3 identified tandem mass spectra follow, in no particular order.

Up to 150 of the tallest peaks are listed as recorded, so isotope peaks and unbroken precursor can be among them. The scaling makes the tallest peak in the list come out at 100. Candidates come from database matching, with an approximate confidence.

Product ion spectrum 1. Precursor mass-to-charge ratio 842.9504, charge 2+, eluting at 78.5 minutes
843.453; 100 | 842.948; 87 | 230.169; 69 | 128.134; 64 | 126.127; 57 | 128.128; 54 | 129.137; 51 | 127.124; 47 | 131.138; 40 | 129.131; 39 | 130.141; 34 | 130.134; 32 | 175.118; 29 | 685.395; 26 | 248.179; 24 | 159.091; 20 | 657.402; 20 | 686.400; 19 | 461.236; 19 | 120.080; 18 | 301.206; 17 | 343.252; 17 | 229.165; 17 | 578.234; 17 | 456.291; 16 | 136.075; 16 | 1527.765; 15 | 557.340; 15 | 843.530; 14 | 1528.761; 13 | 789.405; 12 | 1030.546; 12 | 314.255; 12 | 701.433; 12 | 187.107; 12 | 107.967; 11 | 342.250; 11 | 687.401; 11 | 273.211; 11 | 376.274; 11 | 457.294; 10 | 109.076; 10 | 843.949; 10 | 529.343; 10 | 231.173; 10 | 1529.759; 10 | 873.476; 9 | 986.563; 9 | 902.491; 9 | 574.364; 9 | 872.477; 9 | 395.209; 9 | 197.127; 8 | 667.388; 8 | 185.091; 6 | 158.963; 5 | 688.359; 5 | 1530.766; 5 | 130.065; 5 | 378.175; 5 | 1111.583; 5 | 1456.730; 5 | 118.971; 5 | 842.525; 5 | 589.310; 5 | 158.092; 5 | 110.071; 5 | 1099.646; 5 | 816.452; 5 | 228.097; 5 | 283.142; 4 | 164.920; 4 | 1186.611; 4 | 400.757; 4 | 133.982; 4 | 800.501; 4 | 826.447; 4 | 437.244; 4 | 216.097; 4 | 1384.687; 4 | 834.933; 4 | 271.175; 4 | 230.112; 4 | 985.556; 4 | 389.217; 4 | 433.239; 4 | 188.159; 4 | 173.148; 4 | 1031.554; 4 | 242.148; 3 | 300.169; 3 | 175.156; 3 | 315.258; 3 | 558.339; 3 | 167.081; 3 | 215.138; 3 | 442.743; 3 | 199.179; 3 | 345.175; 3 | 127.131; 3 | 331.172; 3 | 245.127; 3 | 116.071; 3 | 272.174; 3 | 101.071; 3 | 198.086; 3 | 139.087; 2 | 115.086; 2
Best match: [+229.1629]-AC[+57.0215]INTLQFLYGR (0.99)
Peak assignments: {"101.071": "immonium Q", "120.080": "immonium F", "126.127": "tag reporter", "127.124": "tag reporter", "127.131": "tag reporter", "128.128": "tag reporter", "128.134": "tag reporter", "129.131": "tag reporter", "129.137": "tag reporter", "130.134": "tag reporter", "130.141": "tag reporter", "131.138": "tag reporter", "136.075": "immonium Y", "158.092": "y1-NH3+", "175.118": "y1+", "230.169": "intact tag", "231.173": "intact tag M+1", "273.211": "a1+", "301.206": "b1+", "378.175": "y3-NH3+", "389.217": "internal-LQF", "433.239": "a2+", "461.236": "b2+", "688.359": "b4+", "789.405": "b5+", "842.948": "p++", "843.453": "p++ M+1", "843.949": "p++ M+2", "902.491": "b6+", "1030.546": "b7+", "1031.554": "b7+ M+1", "1111.583": "y9+", "1384.687": "y11+"}

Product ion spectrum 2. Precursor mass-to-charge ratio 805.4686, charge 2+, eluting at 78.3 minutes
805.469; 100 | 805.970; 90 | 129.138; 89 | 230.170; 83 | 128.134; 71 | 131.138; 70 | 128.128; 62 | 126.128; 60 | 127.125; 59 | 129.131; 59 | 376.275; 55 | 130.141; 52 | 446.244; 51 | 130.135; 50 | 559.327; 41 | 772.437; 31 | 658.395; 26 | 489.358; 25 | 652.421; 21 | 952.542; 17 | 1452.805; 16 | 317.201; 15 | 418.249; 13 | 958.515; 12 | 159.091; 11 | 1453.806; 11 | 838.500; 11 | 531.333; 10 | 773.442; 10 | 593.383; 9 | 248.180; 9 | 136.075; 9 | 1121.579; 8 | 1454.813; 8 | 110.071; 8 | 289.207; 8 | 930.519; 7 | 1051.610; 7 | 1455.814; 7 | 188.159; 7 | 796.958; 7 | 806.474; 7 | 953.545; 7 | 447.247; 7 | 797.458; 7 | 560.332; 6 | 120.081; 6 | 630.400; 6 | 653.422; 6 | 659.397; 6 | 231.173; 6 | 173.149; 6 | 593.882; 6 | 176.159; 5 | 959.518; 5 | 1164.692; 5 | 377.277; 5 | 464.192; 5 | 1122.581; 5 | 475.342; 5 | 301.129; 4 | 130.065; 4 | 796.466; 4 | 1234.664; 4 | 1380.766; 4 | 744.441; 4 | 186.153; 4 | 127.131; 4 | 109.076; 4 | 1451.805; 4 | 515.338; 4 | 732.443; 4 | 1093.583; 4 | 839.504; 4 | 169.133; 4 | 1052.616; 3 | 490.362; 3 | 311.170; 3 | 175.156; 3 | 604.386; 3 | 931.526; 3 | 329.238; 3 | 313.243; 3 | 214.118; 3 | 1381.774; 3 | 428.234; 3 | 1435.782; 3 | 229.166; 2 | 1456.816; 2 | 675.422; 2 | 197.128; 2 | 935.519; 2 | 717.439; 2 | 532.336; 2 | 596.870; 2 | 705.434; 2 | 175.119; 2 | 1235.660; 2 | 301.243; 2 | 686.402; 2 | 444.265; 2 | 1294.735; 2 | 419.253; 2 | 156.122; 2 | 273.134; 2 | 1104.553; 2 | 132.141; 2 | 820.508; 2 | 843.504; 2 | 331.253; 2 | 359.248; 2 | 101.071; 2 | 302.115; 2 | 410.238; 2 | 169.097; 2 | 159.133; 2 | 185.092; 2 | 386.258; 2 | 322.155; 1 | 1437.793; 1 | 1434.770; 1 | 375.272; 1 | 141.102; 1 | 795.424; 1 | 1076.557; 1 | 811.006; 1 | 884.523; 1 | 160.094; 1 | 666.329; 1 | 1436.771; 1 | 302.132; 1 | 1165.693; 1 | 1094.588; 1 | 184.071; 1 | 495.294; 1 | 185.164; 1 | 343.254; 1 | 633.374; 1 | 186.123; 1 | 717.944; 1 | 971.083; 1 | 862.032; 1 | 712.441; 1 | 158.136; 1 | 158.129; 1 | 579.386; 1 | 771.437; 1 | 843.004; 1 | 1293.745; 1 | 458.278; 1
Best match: [+229.1629]-SELVNWYLK[+229.1629] (0.99)
Peak assignments: {"126.128": "tag reporter", "127.125": "tag reporter", "127.131": "tag reporter", "128.128": "tag reporter", "128.134": "tag reporter", "129.131": "tag reporter", "129.138": "tag reporter", "130.135": "tag reporter", "130.141": "tag reporter", "131.138": "tag reporter", "132.141": "tag reporter M+1", "136.075": "immonium Y", "159.091": "immonium W", "160.094": "immonium W M+1", "186.123": "internal-VN-CO", "214.118": "internal-VN", "230.170": "intact tag", "231.173": "intact tag M+1", "273.134": "internal-NW-CO", "289.207": "a1+", "301.129": "internal-NW", "302.132": "internal-NW M+1", "317.201": "b1+", "359.248": "y1-NH3+", "376.275": "y1+", "377.277": "y1+ M+1", "418.249": "a2+", "419.253": "a2+ M+1", "428.234": "b2-H2O+", "446.244": "b2+", "447.247": "b2+ M+1", "464.192": "internal-NWY", "489.358": "y2+", "490.362": "y2+ M+1", "531.333": "a3+", "532.336": "a3+ M+1", "559.327": "b3+", "560.332": "b3+ M+1", "630.400": "a4+", "652.421": "y3+", "653.422": "y3+ M+1", "658.395": "b4+", "659.397": "b4+ M+1", "744.441": "a5+", "772.437": "b5+", "773.442": "b5+ M+1", "796.466": "p-H2O++", "796.958": "p-NH3++", "797.458": "p-NH3++ M+1", "805.469": "p++", "805.970": "p++ M+1", "806.474": "p++ M+2", "838.500": "y4+", "839.504": "y4+ M+1", "930.519": "a6+", "931.526": "a6+ M+1", "935.519": "y5-NH3+", "952.542": "y5+", "953.545": "y5+ M+1", "958.515": "b6+", "959.518": "b6+ M+1", "1051.610": "y6+", "1052.616": "y6+ M+1", "1093.583": "a7+", "1094.588": "a7+ M+1", "1104.553": "b7-NH3+", "1121.579": "b7+", "1122.581": "b7+ M+1", "1164.692": "y7+", "1165.693": "y7+ M+1", "1234.664": "b8+", "1235.660": "b8+ M+1", "1293.745": "y8+"}

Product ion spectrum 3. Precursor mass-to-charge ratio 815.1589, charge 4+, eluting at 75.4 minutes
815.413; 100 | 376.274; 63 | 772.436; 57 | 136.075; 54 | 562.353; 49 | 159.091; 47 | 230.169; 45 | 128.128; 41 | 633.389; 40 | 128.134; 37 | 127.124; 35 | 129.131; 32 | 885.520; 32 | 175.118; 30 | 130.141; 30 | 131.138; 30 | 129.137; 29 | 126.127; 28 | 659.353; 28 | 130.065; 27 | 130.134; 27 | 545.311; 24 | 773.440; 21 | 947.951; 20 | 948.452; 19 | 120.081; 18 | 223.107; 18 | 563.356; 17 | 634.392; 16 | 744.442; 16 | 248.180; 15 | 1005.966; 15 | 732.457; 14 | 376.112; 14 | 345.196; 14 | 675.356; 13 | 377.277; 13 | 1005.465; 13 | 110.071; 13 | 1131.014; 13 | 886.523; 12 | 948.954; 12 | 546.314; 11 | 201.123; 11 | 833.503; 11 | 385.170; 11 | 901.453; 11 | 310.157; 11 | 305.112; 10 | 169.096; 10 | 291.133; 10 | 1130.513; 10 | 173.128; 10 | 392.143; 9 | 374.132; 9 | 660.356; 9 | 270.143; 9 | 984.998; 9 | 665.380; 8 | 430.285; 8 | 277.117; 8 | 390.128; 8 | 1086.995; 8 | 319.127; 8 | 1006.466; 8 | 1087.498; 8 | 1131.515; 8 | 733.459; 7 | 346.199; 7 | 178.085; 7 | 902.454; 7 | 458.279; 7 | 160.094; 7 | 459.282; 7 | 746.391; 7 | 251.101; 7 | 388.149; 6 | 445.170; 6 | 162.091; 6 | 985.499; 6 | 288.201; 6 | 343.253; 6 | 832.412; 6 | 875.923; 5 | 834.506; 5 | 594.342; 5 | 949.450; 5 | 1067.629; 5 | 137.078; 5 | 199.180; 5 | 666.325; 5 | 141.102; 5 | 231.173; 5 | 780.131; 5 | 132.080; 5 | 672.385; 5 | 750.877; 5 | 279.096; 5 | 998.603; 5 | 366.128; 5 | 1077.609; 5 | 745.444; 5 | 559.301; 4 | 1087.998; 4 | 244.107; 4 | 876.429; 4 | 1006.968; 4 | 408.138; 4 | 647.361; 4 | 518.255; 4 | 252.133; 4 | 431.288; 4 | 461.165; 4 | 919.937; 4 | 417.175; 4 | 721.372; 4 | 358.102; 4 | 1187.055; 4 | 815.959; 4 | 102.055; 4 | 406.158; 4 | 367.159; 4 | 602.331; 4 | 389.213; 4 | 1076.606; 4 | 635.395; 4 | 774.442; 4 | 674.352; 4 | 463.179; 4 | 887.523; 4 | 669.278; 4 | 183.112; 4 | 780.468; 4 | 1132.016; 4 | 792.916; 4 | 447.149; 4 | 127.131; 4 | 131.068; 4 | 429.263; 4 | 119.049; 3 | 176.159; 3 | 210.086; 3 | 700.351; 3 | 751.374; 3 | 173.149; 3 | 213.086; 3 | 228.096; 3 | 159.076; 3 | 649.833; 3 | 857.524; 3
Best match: [+229.1629]-LSDGGLLLSYDGSSYTTYMK[+229.1629]EEVDR (0.99)
Peak assignments: {"102.055": "immonium E", "126.127": "tag reporter", "127.124": "tag reporter", "127.131": "tag reporter", "128.128": "tag reporter", "128.134": "tag reporter", "129.131": "tag reporter", "129.137": "tag reporter", "130.134": "tag reporter", "130.141": "tag reporter", "131.138": "tag reporter", "136.075": "immonium Y", "137.078": "immonium Y M+1", "175.118": "y1+", "230.169": "intact tag", "231.173": "intact tag M+1", "343.253": "b1+", "366.128": "internal-SYD", "389.213": "y3+", "430.285": "b2+", "431.288": "b2+ M+1", "518.255": "y4+", "545.311": "b3+", "546.314": "b3+ M+1", "559.301": "y7-H2O++", "602.331": "b4+", "649.833": "y8++", "659.353": "b5+", "660.356": "b5+ M+1", "700.351": "y9++", "744.442": "a6+", "745.444": "a6+ M+1", "750.877": "y10++", "751.374": "y10++ M+1", "772.436": "b6+", "773.440": "b6+ M+1", "774.442": "b6+ M+2", "832.412": "y11++", "857.524": "a7+", "875.923": "y12++", "876.429": "y12++ M+1", "885.520": "b7+", "886.523": "b7+ M+1", "887.523": "b7+ M+2", "947.951": "y14++", "948.452": "y14++ M+1", "948.954": "y14++ M+2", "949.450": "y14++ M+3", "998.603": "b8+", "1005.465": "y15++", "1005.966": "y15++ M+1", "1006.466": "y15++ M+2", "1006.968": "y15++ M+3", "1067.629": "b9-H2O+", "1086.995": "y16++", "1087.498": "y16++ M+1", "1087.998": "y16++ M+2", "1130.513": "y17++", "1131.014": "y17++ M+1", "1131.515": "y17++ M+2", "1132.016": "y17++ M+3", "1187.055": "y18++"}

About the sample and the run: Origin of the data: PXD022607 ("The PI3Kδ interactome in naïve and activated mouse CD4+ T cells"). The specimen is from Mus musculus. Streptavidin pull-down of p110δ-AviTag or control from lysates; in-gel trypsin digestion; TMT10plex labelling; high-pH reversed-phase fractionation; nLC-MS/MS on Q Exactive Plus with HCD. The sample: material: CD4+ T cell blasts; extract: streptavidin affinity purification; mixed: p110δ-AviTag vs control pull-down, unstimulated vs TCR-stimulated. Enzymatic digestion was performed using trypsin. How were the spectra acquired? On Q Exactive Plus, using HCD.